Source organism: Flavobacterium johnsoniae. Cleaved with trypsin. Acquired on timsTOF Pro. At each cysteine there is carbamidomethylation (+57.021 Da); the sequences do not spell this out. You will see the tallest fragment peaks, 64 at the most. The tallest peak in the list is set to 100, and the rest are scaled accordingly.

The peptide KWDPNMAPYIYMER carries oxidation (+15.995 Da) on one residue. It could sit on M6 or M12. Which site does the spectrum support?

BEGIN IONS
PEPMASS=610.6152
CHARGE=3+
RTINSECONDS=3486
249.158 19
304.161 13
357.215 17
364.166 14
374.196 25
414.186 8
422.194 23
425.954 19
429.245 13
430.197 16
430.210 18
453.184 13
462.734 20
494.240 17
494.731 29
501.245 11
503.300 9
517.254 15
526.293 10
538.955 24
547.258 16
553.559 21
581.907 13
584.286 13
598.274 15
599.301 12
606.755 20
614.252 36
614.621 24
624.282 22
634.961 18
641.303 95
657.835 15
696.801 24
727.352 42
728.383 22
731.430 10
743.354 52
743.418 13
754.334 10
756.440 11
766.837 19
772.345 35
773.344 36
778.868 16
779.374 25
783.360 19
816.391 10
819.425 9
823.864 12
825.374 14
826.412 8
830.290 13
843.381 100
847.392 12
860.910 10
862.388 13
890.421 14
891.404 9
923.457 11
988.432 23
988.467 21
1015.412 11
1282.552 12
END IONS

The peptide is KWDPNMAPYIYM(ox)ER; the site is M12. When tested against y4 at 614.252, y5 at 727.352 and b7 at 843.381, the placement at M12 holds and the placement at M6 does not.

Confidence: 0.99
Peak labels: 304.161 y2, 422.194 b7++, 430.210 b3, 494.240 y7++, 614.252 y4, 624.282 b5-NH3, 641.303 b5, 727.352 y5, 754.334 b6-H2O, 772.345 b6, 825.374 b7-H2O, 826.412 y6-CH4SO, 843.381 b7, 890.421 y6, 923.457 y7-CH4SO